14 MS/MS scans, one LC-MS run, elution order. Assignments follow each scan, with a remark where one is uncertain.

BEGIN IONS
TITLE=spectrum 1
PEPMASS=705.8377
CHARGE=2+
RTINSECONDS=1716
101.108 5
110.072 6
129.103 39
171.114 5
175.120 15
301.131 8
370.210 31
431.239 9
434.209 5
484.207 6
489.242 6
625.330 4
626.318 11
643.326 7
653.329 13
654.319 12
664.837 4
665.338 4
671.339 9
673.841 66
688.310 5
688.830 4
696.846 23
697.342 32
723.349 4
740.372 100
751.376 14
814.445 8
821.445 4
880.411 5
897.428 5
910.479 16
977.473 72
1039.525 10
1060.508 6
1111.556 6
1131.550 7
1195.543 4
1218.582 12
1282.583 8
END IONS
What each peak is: 175.12 (y1+ +R) | 751.38 (y6+) | 880.41 (y7+ +E) | 977.47 (y8+ +P) | 489.24 (y8++) | 1195.54 (y10+ +AM[+15.9949]) | 1282.58 (y11+ +S) | 434.21 (b4+) | 1060.51 (y9-CH4SO+) | 1131.55 (y10-CH4SO+) | 1218.58 (y11-CH4SO+) | 370.21 (b4-CH4SO+) | 653.33 (b7-CH4SO+) | 101.11 (a1+) | 673.84 (parent-CH4SO++)
Sequences that fit: {"KSAM[+15.9949]PEGYVQER": "99%"}
Chemical formula: C59H95N17O21S; Cleavages seen: 6 of 11; Protein's organism: Aequorea victoria

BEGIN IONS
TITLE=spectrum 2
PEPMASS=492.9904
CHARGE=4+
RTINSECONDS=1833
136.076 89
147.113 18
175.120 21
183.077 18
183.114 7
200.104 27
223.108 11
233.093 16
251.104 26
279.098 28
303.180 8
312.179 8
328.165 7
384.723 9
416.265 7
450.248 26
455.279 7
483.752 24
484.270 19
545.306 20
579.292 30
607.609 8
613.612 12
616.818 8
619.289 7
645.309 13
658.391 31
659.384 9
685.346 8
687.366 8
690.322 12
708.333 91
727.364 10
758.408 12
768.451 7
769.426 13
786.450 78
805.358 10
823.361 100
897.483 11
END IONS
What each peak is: 147.11 (y1+ +K) | 616.82 (y11++) | 685.35 (y12++ +H) | 619.29 (y16+++) | 690.32 (b11++)
Sequences that fit: {"LNNEEHN[+0.9840]ELREVDGTAK": "55%", "another sequence or form": "45%"}

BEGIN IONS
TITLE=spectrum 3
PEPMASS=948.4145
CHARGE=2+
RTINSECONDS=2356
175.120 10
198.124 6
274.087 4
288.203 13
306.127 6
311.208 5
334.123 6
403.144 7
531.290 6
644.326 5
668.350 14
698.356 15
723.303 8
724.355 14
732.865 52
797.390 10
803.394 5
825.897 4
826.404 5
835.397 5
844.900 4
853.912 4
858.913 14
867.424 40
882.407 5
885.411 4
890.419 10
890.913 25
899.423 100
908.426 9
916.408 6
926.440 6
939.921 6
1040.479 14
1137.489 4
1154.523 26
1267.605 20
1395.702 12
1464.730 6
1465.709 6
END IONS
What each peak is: 175.12 (y1+ +R) | 288.20 (y2+ +L) | 531.29 (y4+ +NE) | 668.35 (y5+ +H) | 797.39 (y6+ +E) | 926.44 (y7+ +E) | 1040.48 (y8+ +N) | 1154.52 (y9+ +N) | 1267.61 (y10+ +L) | 1395.70 (y11+ +K) | 698.36 (y11++) | 334.12 (b2+ +M[+15.9949]W) | 908.43 (y7-H2O+) | 1137.49 (y9-NH3+) | 1464.73 (y12-H3PO4+) | 732.87 (y12-H3PO4++) | 403.14 (b3-H3PO4+) | 644.33 (b5-H3PO4+) | 306.13 (a2+) | 899.42 (parent-H3PO4++) | 916.41 (parent-CH4SO++)
Sequences that fit: {"M[+15.9949]WS[+79.9663]KLNNEEHNELR": "85%", "MW[+15.9949]S[+79.9663]KLNNEEHNELR": "15%"}
Localization is not certain.
Chemical formula: C76H119N24O29PS; Cleavages seen: 11 of 13; Protein's organism: Homo sapiens

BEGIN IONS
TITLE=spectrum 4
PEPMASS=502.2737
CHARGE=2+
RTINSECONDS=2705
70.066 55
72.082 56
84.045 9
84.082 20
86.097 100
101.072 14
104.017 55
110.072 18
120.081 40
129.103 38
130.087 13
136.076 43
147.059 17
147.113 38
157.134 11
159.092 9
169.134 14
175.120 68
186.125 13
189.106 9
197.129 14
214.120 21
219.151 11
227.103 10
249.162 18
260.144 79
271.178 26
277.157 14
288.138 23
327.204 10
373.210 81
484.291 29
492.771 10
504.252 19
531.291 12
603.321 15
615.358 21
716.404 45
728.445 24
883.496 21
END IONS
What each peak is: 147.11 (y1+ +K) | 373.21 (y3+ +PE) | 504.25 (y4+ +M) | 603.32 (y5+ +V) | 716.40 (y6+ +I) | 288.14 (b2+ +C[+71.0371]I) | 129.10 (y1-H2O+) | 130.09 (y1-NH3+) | 147.06 (a1+) | 260.14 (a2+) | 227.10 (int. PE) | 70.07 (Imm-P) | 72.08 (Imm-V) | 84.05 (Imm-E-H2O) | 84.08 (Imm-K-NH3) | 86.10 (Imm-L/I)
Sequences that fit: {"C[+71.0371]IIVMPEK": "70%", "another sequence or form": "30%"}

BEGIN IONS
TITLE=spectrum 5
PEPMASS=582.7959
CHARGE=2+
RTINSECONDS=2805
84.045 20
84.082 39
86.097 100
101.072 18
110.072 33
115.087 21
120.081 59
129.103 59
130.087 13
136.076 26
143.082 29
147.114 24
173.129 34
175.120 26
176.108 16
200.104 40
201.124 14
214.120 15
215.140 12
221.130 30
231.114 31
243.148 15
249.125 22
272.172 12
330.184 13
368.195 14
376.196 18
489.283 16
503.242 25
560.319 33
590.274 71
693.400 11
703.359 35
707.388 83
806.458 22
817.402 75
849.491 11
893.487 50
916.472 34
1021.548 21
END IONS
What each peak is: 175.12 (y1+ +R) | 272.17 (y2+ +P) | 503.24 (y4+ +GC[+71.0371]) | 590.27 (y5+ +S) | 703.36 (y6+ +L) | 817.40 (y7+ +N) | 916.47 (y8+ +V) | 249.13 (b2+ +FT) | 231.11 (b2-H2O+) | 330.18 (b3-H2O+) | 221.13 (a2+) | 173.13 (int. TV-CO) | 201.12 (int. TV) | 214.12 (int. VN) | 86.10 (Imm-L/I) | 120.08 (Imm-F)
Sequences that fit: {"FTVNLSGC[+71.0371]PR": "75%", "another sequence or form": "25%"}

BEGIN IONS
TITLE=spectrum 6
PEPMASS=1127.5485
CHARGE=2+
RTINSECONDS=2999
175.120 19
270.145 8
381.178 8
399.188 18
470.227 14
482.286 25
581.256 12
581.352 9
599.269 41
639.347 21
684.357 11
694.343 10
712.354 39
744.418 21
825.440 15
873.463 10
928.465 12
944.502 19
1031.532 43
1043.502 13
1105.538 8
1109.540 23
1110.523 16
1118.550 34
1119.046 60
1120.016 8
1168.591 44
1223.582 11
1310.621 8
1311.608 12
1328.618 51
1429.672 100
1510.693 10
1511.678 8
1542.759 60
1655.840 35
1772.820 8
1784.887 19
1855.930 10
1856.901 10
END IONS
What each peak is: 175.12 (y1+ +R) | 482.29 (y4+ +GHL) | 581.35 (y5+ +V) | 744.42 (y6+ +Y) | 873.46 (y7+ +E) | 944.50 (y8+ +A) | 1031.53 (y9+ +S) | 1168.59 (y10+ +H) | 1328.62 (y11+ +C[+57.0215]) | 1429.67 (y12+ +T) | 1542.76 (y13+ +L) | 1655.84 (y14+ +L) | 1784.89 (y15+ +E) | 1855.93 (y16+ +A) | 928.47 (y16++) | 1043.50 (y18++ +TE) | 270.15 (b3+ +PAT) | 399.19 (b4+ +E) | 470.23 (b5+ +A) | 599.27 (b6+ +E) | 712.35 (b7+ +L) | 825.44 (b8+ +L) | 1223.58 (b11+ +TC[+57.0215]H) | 1310.62 (b12+ +S) | 1510.69 (b14+ +AE) | 1772.82 (b16+ +YV) | 1311.61 (y11-NH3+) | 381.18 (b4-H2O+) | 581.26 (b6-H2O+) | 694.34 (b7-H2O+) | 684.36 (a7+) | 1118.55 (parent-H2O++) | 1119.05 (parent-NH3++)
Sequences that fit: {"PATEAELLTC[+57.0215]HSAEYVGHLR": "99%"}
Chemical formula: C97H152N28O32S; Cleavages seen: 16 of 19; Protein's organism: Homo sapiens

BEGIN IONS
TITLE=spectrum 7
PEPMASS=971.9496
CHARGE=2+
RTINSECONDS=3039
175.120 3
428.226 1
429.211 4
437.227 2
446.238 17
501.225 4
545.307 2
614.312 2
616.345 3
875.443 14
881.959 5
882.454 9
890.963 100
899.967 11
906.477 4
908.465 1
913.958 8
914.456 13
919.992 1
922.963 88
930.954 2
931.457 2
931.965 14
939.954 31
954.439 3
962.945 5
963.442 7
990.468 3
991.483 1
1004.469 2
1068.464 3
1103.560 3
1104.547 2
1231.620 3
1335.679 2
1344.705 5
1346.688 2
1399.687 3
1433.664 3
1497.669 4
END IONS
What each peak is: 175.12 (y1+ +R) | 446.24 (y4+ +PSS) | 545.31 (y5+ +V) | 616.35 (y6+ +A) | 875.44 (y8+ +C[+57.0215]V) | 990.47 (y9+ +D) | 1103.56 (y10+ +L) | 1231.62 (y11+ +Q) | 1344.71 (y12+ +L) | 1068.46 (b8+) | 1497.67 (b12+) | 428.23 (y4-H2O+) | 429.21 (y4-NH3+) | 501.23 (b4-H3PO4+) | 614.31 (b5-H3PO4+) | 1004.47 (b8-CH4SO+) | 1399.69 (b12-H3PO4+) | 1433.66 (b12-CH4SO+) | 922.96 (parent-H3PO4++) | 939.95 (parent-CH4SO++) | 962.95 (parent-H2O++) | 963.44 (parent-NH3++)
Sequences that fit: {"RM[+15.9949]QS[+79.9663]LQLDC[+57.0215]VAVPSSR": "98%"}
Chemical formula: C75H132N25O29PS2; Cleavages seen: 9 of 15; Protein's organism: Homo sapiens

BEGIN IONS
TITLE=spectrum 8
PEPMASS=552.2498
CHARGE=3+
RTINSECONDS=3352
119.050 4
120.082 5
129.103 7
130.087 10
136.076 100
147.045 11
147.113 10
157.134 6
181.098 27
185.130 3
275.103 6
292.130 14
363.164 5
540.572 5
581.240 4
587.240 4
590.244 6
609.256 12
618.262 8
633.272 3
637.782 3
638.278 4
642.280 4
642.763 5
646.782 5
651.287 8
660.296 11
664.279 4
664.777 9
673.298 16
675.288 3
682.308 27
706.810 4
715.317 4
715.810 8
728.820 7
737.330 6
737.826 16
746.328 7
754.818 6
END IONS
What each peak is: 147.11 (y1+ +K) | 590.24 (y10++) | 646.78 (y11++ +I) | 682.31 (y12++ +A) | 746.33 (y13++ +Q) | 292.13 (b2+ +YQ) | 363.16 (b3+ +A) | 129.10 (y1-H2O+) | 130.09 (y1-NH3+) | 581.24 (y10-H2O++) | 637.78 (y11-H2O++) | 638.28 (y11-NH3++) | 673.30 (y12-H2O++) | 737.33 (y13-H2O++) | 737.83 (y13-NH3++) | 275.10 (b2-NH3+) | 157.13 (int. AI-CO) | 185.13 (int. AI) | 120.08 (Imm-F) | 136.08 (Imm-Y)
Sequences that fit: {"YQAIFDNTTSLTDK and a calcium ion in place of two protons (+37.947 Da), position not fixed by the fragments": "40%", "another sequence or form": "60%"}

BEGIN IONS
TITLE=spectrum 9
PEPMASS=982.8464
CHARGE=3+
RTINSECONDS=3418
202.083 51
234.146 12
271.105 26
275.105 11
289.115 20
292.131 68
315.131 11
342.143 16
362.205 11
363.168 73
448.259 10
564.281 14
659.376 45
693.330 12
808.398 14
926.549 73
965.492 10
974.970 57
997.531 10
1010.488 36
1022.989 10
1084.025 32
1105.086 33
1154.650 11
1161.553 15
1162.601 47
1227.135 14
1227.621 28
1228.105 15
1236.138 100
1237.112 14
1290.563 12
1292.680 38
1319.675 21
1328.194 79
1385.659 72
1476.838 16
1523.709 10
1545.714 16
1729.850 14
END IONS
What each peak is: 926.55 (y8+) | 1154.65 (y10+ +LD) | 1476.84 (y12+ +K[+57.0215]H) | 997.53 (y17++) | 1105.09 (y19++ +NT) | 1162.60 (y20++ +D) | 1236.14 (y21++ +F) | 1292.68 (y22++ +I) | 1328.19 (y23++ +A) | 292.13 (b2+ +YQ) | 363.17 (b3+ +A) | 1227.14 (y21-H2O++) | 1227.62 (y21-NH3++) | 1319.68 (y23-NH3++) | 275.11 (b2-NH3+)
Sequences that fit: {"YQAIFDNTTSLTDK[+57.0215]HLDPIRENLGK": "20%", "YQAIFDNTTSLTDKH[+57.0215]LDPIRENLGK": "15%", "another sequence or form": "65%"}
Localization is not certain.

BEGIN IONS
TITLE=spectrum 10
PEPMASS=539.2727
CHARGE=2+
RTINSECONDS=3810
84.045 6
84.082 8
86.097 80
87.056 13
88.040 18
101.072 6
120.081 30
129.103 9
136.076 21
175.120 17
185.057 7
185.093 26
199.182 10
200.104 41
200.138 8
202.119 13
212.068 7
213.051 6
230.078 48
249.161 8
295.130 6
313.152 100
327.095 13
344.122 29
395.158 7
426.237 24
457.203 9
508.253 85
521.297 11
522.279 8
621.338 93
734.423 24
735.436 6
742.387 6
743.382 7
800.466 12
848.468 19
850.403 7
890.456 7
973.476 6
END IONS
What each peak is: 295.13 (y2+ +FE) | 508.25 (y4+ +GR) | 621.34 (y5+ +L) | 734.42 (y6+ +L) | 848.47 (y7+ +N) | 230.08 (b2+ +DN) | 344.12 (b3+ +N) | 457.20 (b4+ +L) | 212.07 (b2-H2O+) | 213.05 (b2-NH3+) | 327.10 (b3-NH3+) | 88.04 (a1+) | 84.05 (Imm-E-H2O) | 86.10 (Imm-L/I) | 87.06 (Imm-N) | 120.08 (Imm-F)
Sequences that fit: {"DNNLLGRFE": "99%"}
Chemical formula: C46H72N14O16; Cleavages seen: 5 of 8

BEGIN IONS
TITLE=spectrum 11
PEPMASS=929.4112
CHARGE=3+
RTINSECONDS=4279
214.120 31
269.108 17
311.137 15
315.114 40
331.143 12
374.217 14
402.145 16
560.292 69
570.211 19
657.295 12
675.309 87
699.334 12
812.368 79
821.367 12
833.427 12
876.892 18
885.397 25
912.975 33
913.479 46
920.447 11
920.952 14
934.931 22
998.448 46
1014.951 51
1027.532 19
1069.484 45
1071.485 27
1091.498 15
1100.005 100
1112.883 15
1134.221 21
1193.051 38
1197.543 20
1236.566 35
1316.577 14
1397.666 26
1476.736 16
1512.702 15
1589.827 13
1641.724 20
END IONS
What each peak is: 374.22 (y3+ +AQR) | 675.31 (y6+ +N[+0.9840]GE) | 812.37 (y7+ +H) | 998.45 (y8+ +W) | 1069.48 (y9+ +A) | 1197.54 (y10+ +Q) | 1397.67 (y12+ +SL) | 699.33 (y12++) | 1512.70 (y13+ +D) | 1641.72 (y14+ +E) | 821.37 (y14++) | 885.40 (y15++ +Q) | 934.93 (y16++ +V) | 1014.95 (y17++ +C[+57.0215]) | 1071.49 (y18++ +L) | 1100.01 (y19++ +G) | 1193.05 (y20++ +W) | 1236.57 (y21++ +S) | 1316.58 (y22++ +C[+57.0215]) | 315.11 (b3+ +GPC[+57.0215]) | 402.15 (b4+ +S) | 657.30 (y6-H2O+) | 876.89 (y15-NH3++) | 1091.50 (y19-NH3++) | 570.21 (b5-H2O+) | 331.14 (int. SWG)
Sequences that fit: {"GPC[+57.0215]SWGLC[+57.0215]VQEDSLQAWHN[+0.9840]GEAQR": "95%"}
Chemical formula: C117H172N36O40S2; Cleavages seen: 17 of 23; Protein's organism: Homo sapiens

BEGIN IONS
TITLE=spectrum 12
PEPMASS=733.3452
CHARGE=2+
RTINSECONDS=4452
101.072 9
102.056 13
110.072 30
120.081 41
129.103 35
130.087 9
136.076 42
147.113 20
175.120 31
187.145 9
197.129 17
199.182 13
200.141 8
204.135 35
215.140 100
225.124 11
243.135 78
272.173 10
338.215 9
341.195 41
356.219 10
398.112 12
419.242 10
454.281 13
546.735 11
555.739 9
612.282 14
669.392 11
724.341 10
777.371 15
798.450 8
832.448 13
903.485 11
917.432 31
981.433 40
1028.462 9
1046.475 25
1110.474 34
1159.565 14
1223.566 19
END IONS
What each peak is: 147.11 (y1+ +K) | 204.14 (y2+ +G) | 341.20 (y3+ +H) | 454.28 (y4+ +L) | 777.37 (y6+ +C[+57.0215]Y) | 981.43 (y8+ +GM[+15.9949]) | 1110.47 (y9+ +E) | 555.74 (y9++) | 1223.57 (y10+ +I) | 612.28 (y10++) | 243.14 (b2+ +EI) | 356.22 (b3+ +I) | 129.10 (y1-H2O+) | 130.09 (y1-NH3+) | 917.43 (y8-CH4SO+) | 1046.48 (y9-CH4SO+) | 546.74 (y9-H2O++) | 1159.57 (y10-CH4SO+) | 225.12 (b2-H2O+) | 102.06 (a1+) | 215.14 (a2+) | 724.34 (parent-H2O++) | 110.07 (Imm-H) | 136.08 (Imm-Y)
Sequences that fit: {"EIIEGM[+15.9949]C[+57.0215]YLHGK": "99%"}
Chemical formula: C63H100N16O20S2; Cleavages seen: 8 of 11; Protein's organism: Homo sapiens

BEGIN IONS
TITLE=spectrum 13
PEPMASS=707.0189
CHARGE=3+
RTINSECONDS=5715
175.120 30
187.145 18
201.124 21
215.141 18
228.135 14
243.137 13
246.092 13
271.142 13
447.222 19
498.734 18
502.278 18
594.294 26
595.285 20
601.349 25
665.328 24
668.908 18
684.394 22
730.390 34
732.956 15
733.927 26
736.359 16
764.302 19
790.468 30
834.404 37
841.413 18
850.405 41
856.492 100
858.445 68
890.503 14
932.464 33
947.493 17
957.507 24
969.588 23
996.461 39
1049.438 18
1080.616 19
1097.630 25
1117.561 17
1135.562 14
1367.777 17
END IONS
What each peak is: 175.12 (y1+ +R) | 502.28 (y4+ +QQA) | 601.35 (y5+ +V) | 730.39 (y6+ +E) | 858.45 (y7+ +Q) | 957.51 (y8+ +V) | 764.30 (b6+) | 1049.44 (b9+ +VAD) | 841.41 (y7-NH3+)
Sequences that fit: {"SC[+71.0371]QM[+15.9949]NLVADLVQEVQQAR": "35%", "another sequence or form": "65%"}

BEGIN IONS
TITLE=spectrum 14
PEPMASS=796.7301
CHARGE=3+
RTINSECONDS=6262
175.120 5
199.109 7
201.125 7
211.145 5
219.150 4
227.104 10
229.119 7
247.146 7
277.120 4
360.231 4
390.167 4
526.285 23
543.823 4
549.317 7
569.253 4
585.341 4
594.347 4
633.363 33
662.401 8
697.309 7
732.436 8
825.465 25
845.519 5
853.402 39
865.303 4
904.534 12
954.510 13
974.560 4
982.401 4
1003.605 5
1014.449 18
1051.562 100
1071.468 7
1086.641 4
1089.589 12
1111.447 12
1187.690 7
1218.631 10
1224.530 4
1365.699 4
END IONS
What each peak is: no ion series assigned
Sequences that fit: no confident match

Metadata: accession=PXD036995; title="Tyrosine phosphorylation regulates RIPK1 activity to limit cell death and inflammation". Species of origin: Homo sapiens. The study asks how tyrosine phosphorylation of RIPK1 regulates TNF-induced cell death and inflammation. For the proteomics part, Flag-tagged human RIPK1 was overexpressed in HEK293T cells and immunoprecipitated to identify associated proteins, including candidate kinases, by LC-MS/MS of excised gel bands. Digestion: trypsin. These are HCD spectra acquired on Orbitrap Fusion.